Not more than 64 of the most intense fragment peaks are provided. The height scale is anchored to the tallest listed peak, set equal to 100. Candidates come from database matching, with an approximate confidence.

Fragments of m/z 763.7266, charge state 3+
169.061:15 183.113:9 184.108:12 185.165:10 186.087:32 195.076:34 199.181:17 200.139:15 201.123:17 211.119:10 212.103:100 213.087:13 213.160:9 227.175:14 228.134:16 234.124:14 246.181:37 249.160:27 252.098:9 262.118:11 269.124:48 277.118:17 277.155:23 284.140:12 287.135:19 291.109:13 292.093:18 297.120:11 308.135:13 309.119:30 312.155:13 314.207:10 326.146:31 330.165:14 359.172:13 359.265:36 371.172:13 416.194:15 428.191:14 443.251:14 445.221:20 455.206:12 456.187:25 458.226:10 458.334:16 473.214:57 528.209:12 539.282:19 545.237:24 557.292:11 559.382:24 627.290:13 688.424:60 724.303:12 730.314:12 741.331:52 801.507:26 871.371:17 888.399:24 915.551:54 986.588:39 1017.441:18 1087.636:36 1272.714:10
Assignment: NPNFPGNFEGQTANIETVIVK
Confidence in the match: 99%
Competing matches: none close
Mods: none | Formula: C102H157N27O33 | Mass error: +6.2 ppm | Bond coverage: 16 of 20 | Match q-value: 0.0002 | From protein: ABC transporter, substrate-binding protein, family 5 (RIL182_03276, C7G7D7) | Position in protein: 292-312 | Organism: Roseburia intestinalis | Measured neutral mass: 2288.158 Da | Residues the ladder does not order: N1-P2, P5-G6, G10-Q11, V20-K21
Peak annotations:
mz,ion
183.113,internal TV-H2O
184.108,a2
185.165,internal VI-CO
186.087,internal GQ
195.076,b2-NH3
200.139,internal NI-CO
201.123,internal TV
212.103,b2
213.160,internal VI
228.134,internal NI
234.124,internal NF-CO
246.181,y2
262.118,internal NF
269.124,internal PGN
277.118,internal FE
287.135,internal GQT
308.135,b3-H2O
309.119,b3-NH3
312.155,internal ETV-H2O
314.207,internal TVI
326.146,b3
330.165,internal ETV
359.172,internal PNF
359.265,y3
416.194,internal NFPG
443.251,internal IETV
445.221,a4
455.206,b4-H2O
456.187,b4-NH3
458.226,internal NIET
458.334,y4
473.214,b4
545.237,internal PGNFE
559.382,y5
627.290,b6
688.424,y6
724.303,b7-NH3
741.331,b7
801.507,y7
871.371,b8-NH3
888.399,b8
915.551,y8
986.588,y9
1017.441,b9
1087.636,y10
1272.714,y12

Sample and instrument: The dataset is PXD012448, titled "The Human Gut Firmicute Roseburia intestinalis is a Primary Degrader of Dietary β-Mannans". Sample from Roseburia intestinalis L1-82. Experimental condition: strain: L1-82; genome: PRJNA30005; medium: YCFA with 0.5% acetylated galactoglucomannan; time: mid-exponential phase. The protease used was trypsin. MS/MS on Q Exactive, fragmentation by HCD.